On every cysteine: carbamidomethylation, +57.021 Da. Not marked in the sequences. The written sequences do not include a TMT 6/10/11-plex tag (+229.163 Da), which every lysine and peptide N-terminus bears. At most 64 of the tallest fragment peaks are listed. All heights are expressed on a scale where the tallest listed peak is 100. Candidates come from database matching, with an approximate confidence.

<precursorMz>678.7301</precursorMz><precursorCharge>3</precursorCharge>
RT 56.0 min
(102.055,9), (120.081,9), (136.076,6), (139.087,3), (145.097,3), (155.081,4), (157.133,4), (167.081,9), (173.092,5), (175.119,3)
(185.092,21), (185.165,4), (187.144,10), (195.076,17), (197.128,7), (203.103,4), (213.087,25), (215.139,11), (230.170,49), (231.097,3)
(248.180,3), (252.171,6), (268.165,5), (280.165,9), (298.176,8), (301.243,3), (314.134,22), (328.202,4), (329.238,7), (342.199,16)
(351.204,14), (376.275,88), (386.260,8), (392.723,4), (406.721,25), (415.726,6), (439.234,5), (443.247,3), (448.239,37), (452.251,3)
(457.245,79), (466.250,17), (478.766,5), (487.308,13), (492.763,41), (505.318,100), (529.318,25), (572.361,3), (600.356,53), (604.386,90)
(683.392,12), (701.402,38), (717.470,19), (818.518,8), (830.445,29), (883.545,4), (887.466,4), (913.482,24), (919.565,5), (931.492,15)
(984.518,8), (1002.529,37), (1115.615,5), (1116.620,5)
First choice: VGE(+14.02)ATETALTTLVEK, 0.90
Modifications: methylation on E3; Formula: C84[13C]8H158N18[15N]2O30; Calculated monoisotopic mass: 2033.1662 Da; Mass error: +1.1 ppm; Share of listed intensity explained: 68%; Cleavages seen: 14 of 14; Taxon: Mus musculus; Measured neutral mass: 2033.168 Da
Explained peaks: [(102.055, "immonium E"), (145.097, "internal-AT-CO"), (155.081, "internal-AT-H2O"), (173.092, "internal-AT"), (185.092, "internal-TT-H2O"), (187.144, "internal-LT-CO"), (197.128, "internal-LT-H2O"), (203.103, "internal-TT"), (213.087, "internal-TE-H2O"), (215.139, "internal-LT"), (230.170, "cleaved tag"), (231.097, "internal-TE"), (301.243, "a1+"), (329.238, "b1+"), (342.199, "internal-LVE"), (376.275, "y1+"), (386.260, "b2+"), (443.247, "internal-TLVE"), (487.308, "y2-H2O+"), (505.318, "y2+"), (529.318, "b3+"), (572.361, "a4+"), (600.356, "b4+"), (604.386, "y3+"), (683.392, "b5-H2O+"), (701.402, "b5+"), (717.470, "y4+"), (818.518, "y5+"), (830.445, "b6+"), (913.482, "b7-H2O+"), (919.565, "y6+"), (931.492, "b7+"), (984.518, "b8-H2O+"), (1002.529, "b8+"), (1115.615, "b9+"), (1116.620, "b9+ 13C")]

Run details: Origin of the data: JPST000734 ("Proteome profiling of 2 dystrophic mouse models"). Sample from Mus musculus. Enzymatic digestion was performed using trypsin. These are HCD spectra acquired on Q Exactive.